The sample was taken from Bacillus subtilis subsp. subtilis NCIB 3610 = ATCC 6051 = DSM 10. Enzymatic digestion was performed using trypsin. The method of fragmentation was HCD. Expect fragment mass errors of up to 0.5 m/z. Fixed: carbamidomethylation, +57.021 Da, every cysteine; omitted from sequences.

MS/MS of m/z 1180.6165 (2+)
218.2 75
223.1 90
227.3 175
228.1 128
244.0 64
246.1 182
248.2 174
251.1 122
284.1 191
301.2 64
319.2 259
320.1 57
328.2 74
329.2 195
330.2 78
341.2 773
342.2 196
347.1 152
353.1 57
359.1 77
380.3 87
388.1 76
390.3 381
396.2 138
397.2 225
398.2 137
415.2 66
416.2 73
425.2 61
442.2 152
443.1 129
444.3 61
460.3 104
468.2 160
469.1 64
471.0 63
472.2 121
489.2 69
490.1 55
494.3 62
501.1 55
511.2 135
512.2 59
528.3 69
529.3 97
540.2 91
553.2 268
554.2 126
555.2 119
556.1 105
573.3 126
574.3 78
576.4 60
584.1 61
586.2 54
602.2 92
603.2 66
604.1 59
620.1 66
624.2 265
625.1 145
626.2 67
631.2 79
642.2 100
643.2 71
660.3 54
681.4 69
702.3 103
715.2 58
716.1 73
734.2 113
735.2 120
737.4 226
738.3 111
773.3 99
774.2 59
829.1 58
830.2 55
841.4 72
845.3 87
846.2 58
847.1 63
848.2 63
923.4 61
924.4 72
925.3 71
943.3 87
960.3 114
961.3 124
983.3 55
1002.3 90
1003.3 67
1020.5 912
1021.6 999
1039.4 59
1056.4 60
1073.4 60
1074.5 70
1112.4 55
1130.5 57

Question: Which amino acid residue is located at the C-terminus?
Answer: Lysine, written K.

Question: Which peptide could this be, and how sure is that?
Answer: IINMTSGQDLGPLPGELAYAATK
Conf.: very strong, 99%

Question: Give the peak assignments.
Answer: 227.3: b2, 248.2: y2, 301.2: y3-H2O, 319.2: y3, 341.2: b3, 390.3: y4, 472.2: b4, 553.2: y5, 554.2: y5 13C, 573.3: b5, 624.2: y6, 625.1: y6 13C, 642.2: b6-H2O, 660.3: b6, 737.4: y7, 738.3: y7 13C, 845.3: b8, 846.2: b8 13C, 923.4: y9, 960.3: b9, 1020.5: y10, 1056.4: b10-NH3, 1130.5: b11

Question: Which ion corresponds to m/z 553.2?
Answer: At m/z 553.2 the ion is y5, which denotes the last 5 residues (YAATK), charge 1+.

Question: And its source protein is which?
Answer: Uncharacterized oxidoreductase YjdA (yjdA, O31642), residues 143 to 165.